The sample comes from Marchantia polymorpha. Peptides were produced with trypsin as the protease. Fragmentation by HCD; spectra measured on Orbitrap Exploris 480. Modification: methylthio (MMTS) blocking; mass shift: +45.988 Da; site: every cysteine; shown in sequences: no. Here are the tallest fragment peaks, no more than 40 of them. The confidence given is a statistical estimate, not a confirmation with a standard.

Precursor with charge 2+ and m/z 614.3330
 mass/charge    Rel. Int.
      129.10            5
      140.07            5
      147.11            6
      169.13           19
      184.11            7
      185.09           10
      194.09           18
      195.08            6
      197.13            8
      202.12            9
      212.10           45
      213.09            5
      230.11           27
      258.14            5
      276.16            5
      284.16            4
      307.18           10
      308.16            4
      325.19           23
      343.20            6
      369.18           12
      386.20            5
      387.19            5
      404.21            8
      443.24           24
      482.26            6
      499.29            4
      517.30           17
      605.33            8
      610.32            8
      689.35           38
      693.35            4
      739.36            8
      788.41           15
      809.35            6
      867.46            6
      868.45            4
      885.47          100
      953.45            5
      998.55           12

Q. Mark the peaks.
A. y1 +K (147.11), y2 +E (276.16), y3 +Q (404.21), y4 +L (517.30), y6 +GD (689.35), y7 +V (788.41), y8 +P (885.47), y8^2+ (443.24), y9 +I (998.55), b2 +QT (230.11), b3 +I (343.20), y1-18 (129.10), y2-18 (258.14), y3-18 (386.20), y3-17 (387.19), y4-18 (499.29), y8-18 (867.46), y8-17 (868.45), b2-18 (212.10), b2-17 (213.09), b3-18 (325.19), b7-18 (693.35), a2 (202.12), prec-18^2+ (605.33), internal PV-28 (169.13), internal PV (197.13), internal PVGD (369.18), internal PVGDL (482.26), internal PVGDLQ (610.32)

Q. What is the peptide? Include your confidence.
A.
1. QTIPVGDLQEK (0.99)

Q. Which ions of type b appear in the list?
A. b2 and b3.

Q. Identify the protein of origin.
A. Eukaryotic translation initiation factor 3 subunit A (Mp_4g02610, A0AAF6B5K3), residues 546 to 556; the same sequence is also encoded elsewhere (other genes: 1).

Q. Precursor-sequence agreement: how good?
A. The theoretical m/z is 614.3326, which gives an error of +0.6 ppm.